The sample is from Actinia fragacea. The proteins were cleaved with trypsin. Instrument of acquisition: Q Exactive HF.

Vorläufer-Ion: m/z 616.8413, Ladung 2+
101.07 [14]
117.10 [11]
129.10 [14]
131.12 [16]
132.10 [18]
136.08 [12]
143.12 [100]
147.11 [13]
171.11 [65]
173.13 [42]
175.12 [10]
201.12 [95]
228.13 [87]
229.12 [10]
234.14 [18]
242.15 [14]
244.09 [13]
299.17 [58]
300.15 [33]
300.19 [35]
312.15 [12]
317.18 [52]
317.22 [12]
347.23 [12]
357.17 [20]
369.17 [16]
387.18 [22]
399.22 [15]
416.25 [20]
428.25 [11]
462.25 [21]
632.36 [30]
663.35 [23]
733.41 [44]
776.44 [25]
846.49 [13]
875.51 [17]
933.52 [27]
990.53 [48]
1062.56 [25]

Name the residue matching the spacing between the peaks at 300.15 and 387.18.
The gap comes to 87.03. The residue that fits is serine (S), residue mass 87.03.

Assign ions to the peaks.
129.10	y1-H2O
143.12	a2
147.11	y1
171.11	b2
234.14	y2
300.15	b3
347.23	y3
369.17	b4-H2O
387.18	b4
399.22	int GIDI
462.25	y4
632.36	y6
733.41	y7
846.49	y8
933.52	y9
1062.56	y10

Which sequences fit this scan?
AVESLTGIDISK
Match probability: 99%

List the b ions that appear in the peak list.
b2, b3 and b4.

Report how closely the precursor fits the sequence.
The m/z should be 616.8403 in theory, so the error is +1.7 ppm.

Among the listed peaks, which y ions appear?
y1, y2, y3, y4, y6, y7, y8, y9 and y10.

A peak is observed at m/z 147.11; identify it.
m/z 147.11 = y1; the last residue (K), charge 1+.